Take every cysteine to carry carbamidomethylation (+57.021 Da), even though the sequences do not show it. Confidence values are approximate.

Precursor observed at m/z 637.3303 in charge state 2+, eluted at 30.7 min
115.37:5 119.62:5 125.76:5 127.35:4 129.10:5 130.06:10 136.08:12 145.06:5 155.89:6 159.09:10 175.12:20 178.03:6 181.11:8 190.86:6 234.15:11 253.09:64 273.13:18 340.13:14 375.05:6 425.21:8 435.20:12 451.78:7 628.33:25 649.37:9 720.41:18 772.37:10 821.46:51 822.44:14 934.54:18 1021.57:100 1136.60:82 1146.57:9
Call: HDSITAFIVDR (almost certain)
Precursor mass error: -0.2 ppm; Bond coverage: 8 of 10; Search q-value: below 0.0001; From protein: Acyl-CoA dehydrogenase (mmgC3, A0A0D8FUZ2); Protein positions: 182-192; Order not shown by the fragments: I8-D10
Marked peaks:
175.12: y1
253.09: b2
340.13: b3
435.20: b4-H2O
628.33: p-H2O^2+
649.37: y5
720.41: y6
772.37: b7
821.46: y7
934.54: y8
1021.57: y9
1136.60: y10

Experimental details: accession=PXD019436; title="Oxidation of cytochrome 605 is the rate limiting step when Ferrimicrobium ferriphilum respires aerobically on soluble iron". This one is from Ferrimicrobium acidiphilum DSM 19497. Conditions of this sample: strain: DSM 19497; material: cells. The proteins had been digested by trypsin. These are HCD spectra acquired on Orbitrap Fusion.